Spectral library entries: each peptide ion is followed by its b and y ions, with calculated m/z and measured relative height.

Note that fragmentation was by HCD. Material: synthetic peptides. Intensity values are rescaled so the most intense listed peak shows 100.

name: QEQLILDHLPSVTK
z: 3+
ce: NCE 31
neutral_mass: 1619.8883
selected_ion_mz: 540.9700
ProductMz|I|label
147.113|41|y1
248.160|27|y2
258.108|24|b2
266.160|10|y5++
347.229|5|y3
386.167|3|b3
391.232|19|y7++
434.261|6|y4
448.745|22|y8++
505.287|45|y9++
531.314|100|y5
561.830|27|y10++
594.325|7|b10++
618.372|15|y11++
637.841|3|b11++
644.398|24|y6
682.401|13|y12++
737.899|12|b13++
781.457|13|y7
896.484|12|y8
1009.568|5|y9
1122.652|3|y10
1235.736|1|y11

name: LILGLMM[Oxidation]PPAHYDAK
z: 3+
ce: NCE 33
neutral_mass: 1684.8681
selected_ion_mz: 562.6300
ProductMz|I|label
147.113|10|y1
218.150|15|y2
227.175|28|b2
333.177|3|y3
397.281|2|b4
401.198|2|y7++
449.725|9|y8++
496.240|3|y4
523.242|6|y9++
588.762|4|y10++
633.299|6|y5
645.305|2|y11++
673.815|3|y12++
704.336|3|y6
730.357|2|y13++
801.389|16|y7
898.442|100|y8
1045.477|11|y9
1176.518|2|y10

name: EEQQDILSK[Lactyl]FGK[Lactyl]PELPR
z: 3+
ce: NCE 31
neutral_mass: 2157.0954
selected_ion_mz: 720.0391
ProductMz|I|label
175.119|31|y1
259.092|10|b2
272.172|22|y2
306.179|7|y5++
385.256|17|y3
387.151|2|b3
611.351|100|y5
630.237|7|b5
743.321|9|b6
811.467|9|y6
856.405|2|b7
868.489|46|y7
943.437|1|b8
1015.557|43|y8
1143.553|2|b9
1290.621|2|b10

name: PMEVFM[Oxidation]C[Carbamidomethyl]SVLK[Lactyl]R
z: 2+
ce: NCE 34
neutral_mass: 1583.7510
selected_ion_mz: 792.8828
ProductMz|I|label
175.119|100|y1
229.101|25|b2
358.143|41|b3
375.235|9|y2
457.212|12|b4
488.319|8|y3
674.420|10|y5

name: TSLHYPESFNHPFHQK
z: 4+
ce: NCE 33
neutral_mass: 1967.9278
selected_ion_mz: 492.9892
ProductMz|I|label
147.113|100|y1
189.087|21|b2
275.171|10|y2
328.679|19|y5++
412.230|24|y3
439.230|29|b4
556.595|16|y13+++
559.299|24|y4
571.281|24|y9++
602.293|12|b5
635.802|17|y10++
656.352|87|y5
684.328|68|y11++
765.860|23|y12++
907.453|11|y7
1141.554|15|y9

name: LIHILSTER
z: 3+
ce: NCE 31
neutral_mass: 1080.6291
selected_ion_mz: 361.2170
ProductMz|I|label
175.119|38|y1
182.621|1|b3++
203.108|7|y3++
227.175|5|b2
239.163|4|b4++
246.624|2|y4++
303.166|4|y5++
304.162|15|y2
339.221|2|b6++
364.234|100|b3
405.209|30|y3
428.238|32|y7++
477.318|35|b4
484.780|22|y8++
492.241|88|y4
590.402|5|b5
605.325|36|y5
677.434|1|b6
718.409|41|y6

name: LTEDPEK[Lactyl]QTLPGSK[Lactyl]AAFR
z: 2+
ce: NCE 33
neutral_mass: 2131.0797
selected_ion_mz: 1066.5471
ProductMz|I|label
175.119|12|y1
215.139|5|b2
322.187|2|y2
393.224|3|y3
459.209|5|b4
464.262|5|y4
685.304|3|b6
751.410|4|y6
808.431|3|y7
837.446|4|y14++
885.420|5|b7
905.484|100|y8
1018.568|16|y9
1119.616|29|y10
1247.674|23|y11
1447.790|11|y12
1576.833|2|y13
1673.886|10|y14

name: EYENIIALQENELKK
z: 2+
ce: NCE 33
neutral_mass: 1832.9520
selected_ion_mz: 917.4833
ProductMz|I|label
147.113|26|y1
275.208|13|y2
293.113|28|b2
388.292|10|y3
422.156|15|b3
517.334|5|y4
536.199|26|b4
593.346|4|y10++
631.377|13|y5
649.283|28|b5
760.420|18|y6
762.367|6|b6
833.404|5|b7
888.479|28|y7
1001.563|37|y8
1072.600|100|y9
1185.684|99|y10
1298.768|15|y11
1412.811|14|y12
1541.853|5|y13

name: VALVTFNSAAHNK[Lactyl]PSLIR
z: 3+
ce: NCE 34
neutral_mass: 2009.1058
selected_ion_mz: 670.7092
ProductMz|I|label
171.113|79|b2
175.119|35|y1
284.197|54|b3
288.203|11|y2
383.265|5|b4
488.319|4|y4
518.799|23|y8++
556.298|32|b11++
585.372|56|y5
589.836|8|y10++
633.352|16|y11++
690.373|35|y12++
763.907|43|y13++
785.488|25|y6
805.420|9|b15++
814.431|100|y14++
863.965|28|y15++
899.531|62|y7
920.507|9|y16++
956.026|9|y17++
1036.590|63|y8
1107.627|57|y9
1178.664|21|y10
1265.696|21|y11
1379.739|16|y12
1526.807|5|y13